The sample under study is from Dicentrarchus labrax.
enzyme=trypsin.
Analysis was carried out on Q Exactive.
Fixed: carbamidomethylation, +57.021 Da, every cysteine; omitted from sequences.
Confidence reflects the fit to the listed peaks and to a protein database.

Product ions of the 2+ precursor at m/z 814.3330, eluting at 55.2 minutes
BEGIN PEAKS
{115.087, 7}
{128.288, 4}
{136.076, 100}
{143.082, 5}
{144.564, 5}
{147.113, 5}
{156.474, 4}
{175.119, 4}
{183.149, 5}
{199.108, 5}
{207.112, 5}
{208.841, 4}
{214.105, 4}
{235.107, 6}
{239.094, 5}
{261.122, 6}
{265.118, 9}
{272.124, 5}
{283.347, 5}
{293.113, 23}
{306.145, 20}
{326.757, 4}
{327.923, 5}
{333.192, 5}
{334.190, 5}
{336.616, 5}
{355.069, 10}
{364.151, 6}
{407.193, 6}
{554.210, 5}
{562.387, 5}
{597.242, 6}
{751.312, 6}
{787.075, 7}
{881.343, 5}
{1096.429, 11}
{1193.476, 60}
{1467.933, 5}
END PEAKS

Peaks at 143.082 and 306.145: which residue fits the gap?
The difference is 163.063, which corresponds to tyrosine (Y), residue mass 163.063.

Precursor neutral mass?
Subtract 1.00728 from the m/z and multiply the result by 2: 1626.651 Da.

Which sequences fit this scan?
AAYEPTDEECEWK
P(correct): 0.99

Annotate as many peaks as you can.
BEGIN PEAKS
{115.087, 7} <a2>
{128.288, 4} <unassigned>
{136.076, 100} <Imm-Y>
{143.082, 5} <b2>
{144.564, 5} <unassigned>
{147.113, 5} <y1>
{156.474, 4} <unassigned>
{175.119, 4} <unassigned>
{183.149, 5} <unassigned>
{199.108, 5} <PT internal>
{207.112, 5} <AY-CO internal>
{208.841, 4} <unassigned>
{214.105, 4} <unassigned>
{235.107, 6} <AY internal>
{239.094, 5} <unassigned>
{261.122, 6} <unassigned>
{265.118, 9} <YE-CO internal>
{272.124, 5} <unassigned>
{283.347, 5} <unassigned>
{293.113, 23} <YE internal>
{306.145, 20} <b3>
{326.757, 4} <unassigned>
{327.923, 5} <unassigned>
{333.192, 5} <y2>
{334.190, 5} <unassigned>
{336.616, 5} <unassigned>
{355.069, 10} <unassigned>
{364.151, 6} <AYE internal>
{407.193, 6} <unassigned>
{554.210, 5} <unassigned>
{562.387, 5} <unassigned>
{597.242, 6} <y9(2+)>
{751.312, 6} <y5>
{787.075, 7} <unassigned>
{881.343, 5} <unassigned>
{1096.429, 11} <y8>
{1193.476, 60} <y9>
{1467.933, 5} <unassigned>
END PEAKS